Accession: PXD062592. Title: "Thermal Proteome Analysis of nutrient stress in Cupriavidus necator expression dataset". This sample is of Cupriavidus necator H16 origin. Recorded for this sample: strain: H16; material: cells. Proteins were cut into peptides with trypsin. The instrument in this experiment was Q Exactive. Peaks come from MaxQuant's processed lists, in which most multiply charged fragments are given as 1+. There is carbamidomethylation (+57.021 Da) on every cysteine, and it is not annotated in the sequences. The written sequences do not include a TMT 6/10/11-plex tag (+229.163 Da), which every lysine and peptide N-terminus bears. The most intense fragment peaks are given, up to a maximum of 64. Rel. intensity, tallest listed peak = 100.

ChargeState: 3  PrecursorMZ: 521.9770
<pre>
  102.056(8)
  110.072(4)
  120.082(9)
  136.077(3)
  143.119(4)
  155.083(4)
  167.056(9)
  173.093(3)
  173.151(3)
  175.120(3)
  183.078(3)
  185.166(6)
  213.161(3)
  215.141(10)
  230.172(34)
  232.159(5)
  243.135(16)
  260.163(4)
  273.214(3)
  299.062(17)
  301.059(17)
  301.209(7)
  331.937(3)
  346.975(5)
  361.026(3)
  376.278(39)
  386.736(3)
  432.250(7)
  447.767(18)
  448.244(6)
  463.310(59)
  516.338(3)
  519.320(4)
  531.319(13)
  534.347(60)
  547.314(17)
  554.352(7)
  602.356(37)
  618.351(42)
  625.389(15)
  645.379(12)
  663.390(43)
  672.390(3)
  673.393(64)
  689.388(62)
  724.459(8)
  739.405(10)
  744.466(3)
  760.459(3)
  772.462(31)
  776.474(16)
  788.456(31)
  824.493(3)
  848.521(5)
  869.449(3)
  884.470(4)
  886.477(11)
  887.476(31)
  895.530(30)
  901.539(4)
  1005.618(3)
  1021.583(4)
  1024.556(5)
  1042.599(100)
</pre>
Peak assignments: 102.056 = Imm-E; 185.166 = int. VL-CO; 213.161 = int. VL; 215.141 = int. LE-CO; 230.172 = tag ion; 232.159 = y(2)^2+; 243.135 = int. LE; 273.214 = a(1); 301.209 = b(1); 376.278 = y(1); 448.244 = b(2); 463.310 = y(2); 516.338 = y(3)-H2O; 519.320 = a(3); 534.347 = y(3); 547.314 = b(3); 554.352 = b(4)-CH4SO; 618.351 = b(4); 625.389 = b(5)-CH4SO; 645.379 = y(4)-H2O; 663.390 = y(4); 689.388 = b(5); 724.459 = b(6)-CH4SO; 760.459 = a(6); 776.474 = y(5); 788.456 = b(6); 901.539 = b(7)
Suggested sequence: AM(+15.99)VAAVLEASK (secure)
Modified residues: oxidation on M2
Bond coverage: 10 of 10
Order not shown by the fragments: none